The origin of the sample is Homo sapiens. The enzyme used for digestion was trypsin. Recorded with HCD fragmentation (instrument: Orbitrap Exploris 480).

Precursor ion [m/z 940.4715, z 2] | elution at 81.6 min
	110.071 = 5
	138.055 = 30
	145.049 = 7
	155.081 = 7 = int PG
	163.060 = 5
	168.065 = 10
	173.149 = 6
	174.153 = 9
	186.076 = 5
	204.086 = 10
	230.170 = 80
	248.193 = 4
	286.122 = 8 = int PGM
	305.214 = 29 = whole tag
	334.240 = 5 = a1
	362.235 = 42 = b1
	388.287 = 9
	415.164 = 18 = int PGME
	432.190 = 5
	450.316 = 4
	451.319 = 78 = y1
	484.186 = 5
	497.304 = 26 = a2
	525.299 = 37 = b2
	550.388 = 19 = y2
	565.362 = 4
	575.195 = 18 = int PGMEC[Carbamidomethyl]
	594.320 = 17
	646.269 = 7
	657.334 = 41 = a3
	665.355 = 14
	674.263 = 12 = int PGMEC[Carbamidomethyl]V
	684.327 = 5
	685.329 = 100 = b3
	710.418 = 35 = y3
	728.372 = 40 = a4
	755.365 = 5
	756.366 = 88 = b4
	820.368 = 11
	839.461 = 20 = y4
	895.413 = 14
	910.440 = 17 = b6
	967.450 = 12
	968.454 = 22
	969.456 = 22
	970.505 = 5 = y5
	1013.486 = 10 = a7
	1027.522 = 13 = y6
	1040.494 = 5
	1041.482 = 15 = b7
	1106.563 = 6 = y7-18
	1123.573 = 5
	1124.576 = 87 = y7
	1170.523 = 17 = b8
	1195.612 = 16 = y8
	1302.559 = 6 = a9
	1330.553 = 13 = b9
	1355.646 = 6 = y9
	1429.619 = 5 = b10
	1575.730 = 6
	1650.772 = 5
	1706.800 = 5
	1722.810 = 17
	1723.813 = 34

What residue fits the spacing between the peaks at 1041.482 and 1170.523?
The match is glutamate (E): gap 129.041, residue mass 129.043.

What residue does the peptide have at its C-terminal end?
Residue: lysine (K).

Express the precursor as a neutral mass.
First m/z − 1.00728, then × 2: 1878.928 Da.

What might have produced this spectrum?
[TMTpro]-GYC[Carbamidomethyl]APGMEC[Carbamidomethyl]VK[TMTpro]
Chance of being right: 0.99
Alternative assignments: none

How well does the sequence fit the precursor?
The calculated m/z comes out at 940.4716, for an error of -0.2 ppm.

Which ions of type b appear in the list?
b1, b2, b3, b4, b6, b7, b8, b9 and b10.

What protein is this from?
Insulin-like growth factor-binding protein 7 (IGFBP7, Q16270), residues 79 to 89.

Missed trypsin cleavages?
Zero missed sites.